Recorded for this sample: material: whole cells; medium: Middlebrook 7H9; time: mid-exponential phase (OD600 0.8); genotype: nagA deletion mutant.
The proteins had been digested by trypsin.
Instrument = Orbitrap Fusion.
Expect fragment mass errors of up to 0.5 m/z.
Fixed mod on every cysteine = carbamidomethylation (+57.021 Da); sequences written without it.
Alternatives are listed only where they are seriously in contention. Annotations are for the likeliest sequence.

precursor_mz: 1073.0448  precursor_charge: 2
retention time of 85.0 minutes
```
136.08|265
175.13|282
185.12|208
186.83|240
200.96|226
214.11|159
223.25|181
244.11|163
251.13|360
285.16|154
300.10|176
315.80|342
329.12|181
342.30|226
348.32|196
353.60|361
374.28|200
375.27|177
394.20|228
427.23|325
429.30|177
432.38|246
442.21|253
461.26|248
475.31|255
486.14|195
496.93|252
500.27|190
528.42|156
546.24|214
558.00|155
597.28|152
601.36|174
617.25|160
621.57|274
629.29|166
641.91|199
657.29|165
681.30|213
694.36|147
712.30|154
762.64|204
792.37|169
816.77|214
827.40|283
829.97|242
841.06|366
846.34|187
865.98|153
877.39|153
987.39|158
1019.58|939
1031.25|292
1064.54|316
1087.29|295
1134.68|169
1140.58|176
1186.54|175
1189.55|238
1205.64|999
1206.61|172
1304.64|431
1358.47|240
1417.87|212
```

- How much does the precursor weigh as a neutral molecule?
  The neutral mass is 2144.075 Da, from (m/z − 1.00728) × 2.

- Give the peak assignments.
  175.13: y1; 374.28: y3; 475.31: y4; 546.24: y5; 617.25: y6; 1019.58: y10; 1134.68: y11; 1205.64: y12; 1304.64: y13; 1417.87: y14; 185.12: b2; 429.30: b4; 629.29: b6; 285.16: y2-18; 601.36: a6; 1206.61: y12 13C

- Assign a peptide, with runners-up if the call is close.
  * LAEDEAVIVADGPFTAATAQR (prob. 0.99)